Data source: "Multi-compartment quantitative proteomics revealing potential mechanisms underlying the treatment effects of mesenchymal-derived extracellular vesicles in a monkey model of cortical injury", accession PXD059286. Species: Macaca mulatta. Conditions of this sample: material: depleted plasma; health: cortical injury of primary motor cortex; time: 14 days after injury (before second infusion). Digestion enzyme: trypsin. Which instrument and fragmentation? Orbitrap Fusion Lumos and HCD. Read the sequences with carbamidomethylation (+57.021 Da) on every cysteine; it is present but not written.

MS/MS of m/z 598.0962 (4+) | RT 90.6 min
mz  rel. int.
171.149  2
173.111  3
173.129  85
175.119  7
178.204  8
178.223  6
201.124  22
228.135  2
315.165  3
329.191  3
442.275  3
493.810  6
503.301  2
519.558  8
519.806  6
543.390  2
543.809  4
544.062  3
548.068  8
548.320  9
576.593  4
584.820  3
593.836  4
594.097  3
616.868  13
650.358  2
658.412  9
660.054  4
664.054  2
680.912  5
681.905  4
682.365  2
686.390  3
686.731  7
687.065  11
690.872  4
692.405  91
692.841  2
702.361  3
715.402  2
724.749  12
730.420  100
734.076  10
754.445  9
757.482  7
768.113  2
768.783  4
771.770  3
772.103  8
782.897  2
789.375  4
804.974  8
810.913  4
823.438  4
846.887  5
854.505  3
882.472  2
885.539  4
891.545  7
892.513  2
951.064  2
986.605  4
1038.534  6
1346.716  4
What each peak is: 173.13 = a2 | 175.12 = y1 | 201.12 = b2 | 228.14 = int(LN) | 315.17 = b3 | 503.30 = y12^3+ | 519.56 = y17^4+ | 519.81 = y17^4+ isotope | 548.07 = y18^4+ | 548.32 = y18^4+ isotope | 593.84 = precursor-NH3^4+ | 616.87 = y10^2+ | 660.05 = y16^3+ | 680.91 = y11^2+ | 682.37 = b6 | 692.41 = y17^3+ | 730.42 = y18^3+ | 754.45 = y12^2+ | 768.11 = y19^3+ | 804.97 = y13^2+ | 854.51 = y14^2+ | 882.47 = b8 | 891.55 = y7
Top candidate: SLNPNRVTFKANRPFLVFIR (confidence 99%)
PTMs: none; Formula: C111H177N33O26; Theoretical neutral mass: 2388.3543 Da; Precursor error: +0.6 ppm
Another precursor seems to contribute: VVLHPNYSQVDIGLIK, 3+, precursor 599.01. Ions: 543.39 = y5 | 658.41 = y6 | 757.48 = y7 | 885.54 = y8 | 1038.53 = b9